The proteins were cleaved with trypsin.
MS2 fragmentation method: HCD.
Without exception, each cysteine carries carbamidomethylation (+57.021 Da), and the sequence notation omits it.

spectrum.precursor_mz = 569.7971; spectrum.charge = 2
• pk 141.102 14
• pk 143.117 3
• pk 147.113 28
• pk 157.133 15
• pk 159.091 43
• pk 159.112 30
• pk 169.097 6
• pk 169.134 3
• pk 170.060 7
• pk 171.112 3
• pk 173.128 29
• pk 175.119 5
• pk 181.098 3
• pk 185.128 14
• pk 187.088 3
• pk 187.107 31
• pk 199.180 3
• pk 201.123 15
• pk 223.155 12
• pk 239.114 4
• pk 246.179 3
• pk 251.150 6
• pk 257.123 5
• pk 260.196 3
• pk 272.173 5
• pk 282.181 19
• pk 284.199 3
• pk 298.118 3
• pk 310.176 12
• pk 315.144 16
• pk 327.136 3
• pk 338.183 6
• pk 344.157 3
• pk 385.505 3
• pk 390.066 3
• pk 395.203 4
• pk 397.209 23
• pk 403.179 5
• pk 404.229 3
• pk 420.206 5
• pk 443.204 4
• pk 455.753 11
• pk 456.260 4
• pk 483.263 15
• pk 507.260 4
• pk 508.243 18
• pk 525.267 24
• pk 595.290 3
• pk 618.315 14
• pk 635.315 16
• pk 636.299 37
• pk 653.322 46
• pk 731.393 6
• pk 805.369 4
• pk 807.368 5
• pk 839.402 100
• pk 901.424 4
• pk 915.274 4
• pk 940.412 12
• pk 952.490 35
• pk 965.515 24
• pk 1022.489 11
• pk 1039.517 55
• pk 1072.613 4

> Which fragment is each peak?
147.11  y1
159.09  immonium W
159.11  a2
169.10  b2-H2O
173.13  int SL-CO
187.11  b2
201.12  int SL
257.12  int QQ
282.18  b3-H2O
310.18  y2
315.14  int WQ
344.16  int QQS
397.21  y3
420.21  y6++
443.20  int WQQ
507.26  y4-H2O
508.24  y4-NH3
525.27  y4
635.32  y5-H2O
636.30  y5-NH3
653.32  y5
839.40  y6
952.49  y7
1022.49  y8-NH3
1039.52  y8

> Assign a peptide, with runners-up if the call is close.
VSLWQQSYK
Estimated confidence: 99%

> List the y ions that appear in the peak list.
y1, y2, y3, y4, y5, y6, y7 and y8.

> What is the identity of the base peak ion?
m/z 839.402 corresponds to y6, i.e. the last 6 residues (WQQSYK), charge 1+.